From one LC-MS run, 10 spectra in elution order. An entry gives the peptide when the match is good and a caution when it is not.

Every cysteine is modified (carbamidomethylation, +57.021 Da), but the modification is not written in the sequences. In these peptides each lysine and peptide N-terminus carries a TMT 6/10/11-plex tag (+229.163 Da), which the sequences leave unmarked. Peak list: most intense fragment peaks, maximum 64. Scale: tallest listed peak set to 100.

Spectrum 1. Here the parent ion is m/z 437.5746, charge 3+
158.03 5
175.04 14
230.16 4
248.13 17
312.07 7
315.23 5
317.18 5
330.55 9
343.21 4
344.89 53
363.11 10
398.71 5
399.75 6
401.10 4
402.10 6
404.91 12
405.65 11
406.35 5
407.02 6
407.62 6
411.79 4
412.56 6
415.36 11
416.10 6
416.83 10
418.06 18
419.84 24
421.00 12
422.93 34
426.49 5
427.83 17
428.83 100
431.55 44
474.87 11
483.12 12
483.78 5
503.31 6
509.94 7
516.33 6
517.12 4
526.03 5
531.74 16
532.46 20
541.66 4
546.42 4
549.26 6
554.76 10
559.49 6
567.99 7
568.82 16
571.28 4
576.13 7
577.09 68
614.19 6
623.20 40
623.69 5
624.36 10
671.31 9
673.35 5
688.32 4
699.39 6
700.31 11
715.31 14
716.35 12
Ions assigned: 175.04 (y1), 363.11 (y3), 623.20 (y5), 312.07 (y5++), 317.18 (b1), 418.06 (b2), 688.32 (b4), 344.89 (b4++), 474.87 (b6++), 568.82 (b8++), 431.55 (prec-H2O+++)
Best candidate: STNRPYTSR [90%]
Theoretical neutral mass: 1309.6942 Da | Precursor mass error: +6.0 ppm | Cleavages seen: 5 of 8 | Neutral mass: 1309.702 Da

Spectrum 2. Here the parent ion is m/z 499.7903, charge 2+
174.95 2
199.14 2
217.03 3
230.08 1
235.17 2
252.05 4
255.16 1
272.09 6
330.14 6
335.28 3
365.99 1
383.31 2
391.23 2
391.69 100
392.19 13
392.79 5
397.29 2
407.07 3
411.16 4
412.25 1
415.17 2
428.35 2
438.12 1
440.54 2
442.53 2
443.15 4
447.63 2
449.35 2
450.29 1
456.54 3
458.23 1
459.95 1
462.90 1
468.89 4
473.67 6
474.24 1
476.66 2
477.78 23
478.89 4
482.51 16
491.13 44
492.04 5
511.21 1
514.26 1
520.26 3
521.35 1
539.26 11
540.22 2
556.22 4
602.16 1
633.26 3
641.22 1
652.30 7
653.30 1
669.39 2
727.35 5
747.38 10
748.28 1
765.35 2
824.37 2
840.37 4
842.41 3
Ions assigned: no assignments
Best candidate: none found
Neutral mass: 997.566 Da

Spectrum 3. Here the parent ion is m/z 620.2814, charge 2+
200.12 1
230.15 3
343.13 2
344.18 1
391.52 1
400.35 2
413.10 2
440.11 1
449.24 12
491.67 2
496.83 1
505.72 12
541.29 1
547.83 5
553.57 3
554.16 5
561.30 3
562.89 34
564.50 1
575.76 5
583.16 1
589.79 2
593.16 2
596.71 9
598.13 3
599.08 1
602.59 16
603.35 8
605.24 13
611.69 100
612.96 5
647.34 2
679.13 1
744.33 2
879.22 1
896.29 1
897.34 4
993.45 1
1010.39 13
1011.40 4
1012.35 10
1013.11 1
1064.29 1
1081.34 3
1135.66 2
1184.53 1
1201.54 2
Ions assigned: no assignments
Best candidate: unassigned
Neutral mass: 1238.548 Da

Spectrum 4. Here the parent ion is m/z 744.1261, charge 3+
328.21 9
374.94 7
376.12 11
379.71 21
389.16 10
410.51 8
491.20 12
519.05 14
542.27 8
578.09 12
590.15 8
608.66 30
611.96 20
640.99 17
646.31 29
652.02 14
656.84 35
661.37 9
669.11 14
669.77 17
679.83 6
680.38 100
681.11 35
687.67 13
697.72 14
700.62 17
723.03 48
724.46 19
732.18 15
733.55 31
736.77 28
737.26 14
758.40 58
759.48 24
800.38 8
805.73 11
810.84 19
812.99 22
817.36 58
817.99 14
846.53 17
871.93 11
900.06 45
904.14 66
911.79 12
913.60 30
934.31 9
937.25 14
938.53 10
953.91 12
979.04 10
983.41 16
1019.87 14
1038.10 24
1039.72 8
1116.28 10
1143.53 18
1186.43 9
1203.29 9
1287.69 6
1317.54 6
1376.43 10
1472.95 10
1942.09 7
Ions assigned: no assignments
Best candidate: unknown
Neutral mass: 2229.356 Da

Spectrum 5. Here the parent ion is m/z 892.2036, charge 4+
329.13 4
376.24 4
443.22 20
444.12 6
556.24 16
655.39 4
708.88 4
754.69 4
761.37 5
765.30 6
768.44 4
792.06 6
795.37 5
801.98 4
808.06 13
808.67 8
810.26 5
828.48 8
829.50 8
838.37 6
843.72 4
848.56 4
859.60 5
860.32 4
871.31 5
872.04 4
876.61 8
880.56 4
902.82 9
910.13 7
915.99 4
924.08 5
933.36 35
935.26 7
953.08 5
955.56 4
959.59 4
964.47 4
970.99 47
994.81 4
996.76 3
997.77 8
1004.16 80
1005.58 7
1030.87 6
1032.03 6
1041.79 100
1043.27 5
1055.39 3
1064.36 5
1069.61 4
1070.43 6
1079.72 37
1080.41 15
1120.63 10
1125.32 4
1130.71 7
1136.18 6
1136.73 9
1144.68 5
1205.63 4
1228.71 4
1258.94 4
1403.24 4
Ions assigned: no assignments
Best candidate: not identified
Neutral mass: 3564.785 Da

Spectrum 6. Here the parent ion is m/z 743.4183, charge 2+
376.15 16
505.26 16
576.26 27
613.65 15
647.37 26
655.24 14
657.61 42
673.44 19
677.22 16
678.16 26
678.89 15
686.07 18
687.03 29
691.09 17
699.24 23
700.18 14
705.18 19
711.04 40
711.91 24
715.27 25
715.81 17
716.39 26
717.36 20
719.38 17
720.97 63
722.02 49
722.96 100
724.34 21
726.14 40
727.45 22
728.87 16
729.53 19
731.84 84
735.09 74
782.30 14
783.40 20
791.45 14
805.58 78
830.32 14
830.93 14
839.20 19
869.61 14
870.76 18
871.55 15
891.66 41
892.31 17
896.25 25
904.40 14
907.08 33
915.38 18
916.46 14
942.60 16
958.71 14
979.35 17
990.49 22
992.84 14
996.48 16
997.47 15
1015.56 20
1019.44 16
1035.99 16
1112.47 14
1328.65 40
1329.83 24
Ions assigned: no assignments
Best candidate: unidentified
Neutral mass: 1484.822 Da

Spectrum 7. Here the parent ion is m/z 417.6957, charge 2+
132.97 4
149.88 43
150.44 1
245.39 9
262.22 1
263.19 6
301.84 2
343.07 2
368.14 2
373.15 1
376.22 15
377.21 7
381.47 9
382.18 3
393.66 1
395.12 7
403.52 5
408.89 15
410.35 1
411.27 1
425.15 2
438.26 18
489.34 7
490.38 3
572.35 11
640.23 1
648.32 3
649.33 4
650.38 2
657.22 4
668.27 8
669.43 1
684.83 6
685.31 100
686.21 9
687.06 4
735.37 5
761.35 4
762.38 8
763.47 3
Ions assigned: no assignments
Best candidate: no reliable match
Neutral mass: 833.377 Da

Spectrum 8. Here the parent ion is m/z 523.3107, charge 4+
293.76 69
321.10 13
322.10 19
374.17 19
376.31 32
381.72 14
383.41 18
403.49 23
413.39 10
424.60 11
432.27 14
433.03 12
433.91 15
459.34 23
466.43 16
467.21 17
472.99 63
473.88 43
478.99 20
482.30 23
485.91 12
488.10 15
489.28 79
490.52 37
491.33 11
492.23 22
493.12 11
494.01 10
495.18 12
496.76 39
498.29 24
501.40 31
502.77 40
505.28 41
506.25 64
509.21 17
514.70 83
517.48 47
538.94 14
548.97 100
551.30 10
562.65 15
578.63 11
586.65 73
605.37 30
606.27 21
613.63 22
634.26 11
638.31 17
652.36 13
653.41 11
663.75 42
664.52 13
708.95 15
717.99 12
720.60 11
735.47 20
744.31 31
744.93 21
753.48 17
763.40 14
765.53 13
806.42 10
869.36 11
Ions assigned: no assignments
Best candidate: no peptide assigned
Neutral mass: 2089.214 Da

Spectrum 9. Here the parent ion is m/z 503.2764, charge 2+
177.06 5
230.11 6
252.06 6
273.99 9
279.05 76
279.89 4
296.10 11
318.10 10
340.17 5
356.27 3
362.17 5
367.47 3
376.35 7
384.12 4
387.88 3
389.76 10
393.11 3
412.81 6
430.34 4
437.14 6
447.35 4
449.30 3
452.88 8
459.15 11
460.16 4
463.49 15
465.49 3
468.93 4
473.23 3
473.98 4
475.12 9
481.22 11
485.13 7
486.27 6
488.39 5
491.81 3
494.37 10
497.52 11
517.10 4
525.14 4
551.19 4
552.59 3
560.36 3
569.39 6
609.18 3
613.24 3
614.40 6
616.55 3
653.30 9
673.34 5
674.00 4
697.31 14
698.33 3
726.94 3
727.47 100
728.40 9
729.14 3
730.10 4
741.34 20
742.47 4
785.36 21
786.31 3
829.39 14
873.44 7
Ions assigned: no assignments
Best candidate: none found
Neutral mass: 1004.538 Da

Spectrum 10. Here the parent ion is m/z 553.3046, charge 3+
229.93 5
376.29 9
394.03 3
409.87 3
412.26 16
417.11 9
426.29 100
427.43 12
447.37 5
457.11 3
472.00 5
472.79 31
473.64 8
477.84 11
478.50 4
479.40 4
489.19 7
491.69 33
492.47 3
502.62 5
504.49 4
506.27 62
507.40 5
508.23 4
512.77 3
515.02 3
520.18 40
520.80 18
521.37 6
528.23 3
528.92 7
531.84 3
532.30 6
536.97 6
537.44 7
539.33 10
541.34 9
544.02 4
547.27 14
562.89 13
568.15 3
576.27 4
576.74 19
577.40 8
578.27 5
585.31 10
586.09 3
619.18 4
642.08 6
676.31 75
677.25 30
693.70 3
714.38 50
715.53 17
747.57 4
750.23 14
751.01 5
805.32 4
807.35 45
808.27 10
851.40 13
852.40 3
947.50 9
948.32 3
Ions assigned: no assignments
Best candidate: no reliable match
Neutral mass: 1656.892 Da

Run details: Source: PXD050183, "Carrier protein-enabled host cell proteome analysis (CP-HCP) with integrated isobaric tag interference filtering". The sample was obtained from Escherichia coli. Recorded for this sample: strain: DH5-alpha; material: cell lysate digest; medium: LB broth. Protein digestion was performed with trypsin. Fragmentation was carried out by CID, with Orbitrap Fusion as the instrument. Expect fragment mass errors of up to 0.5 m/z.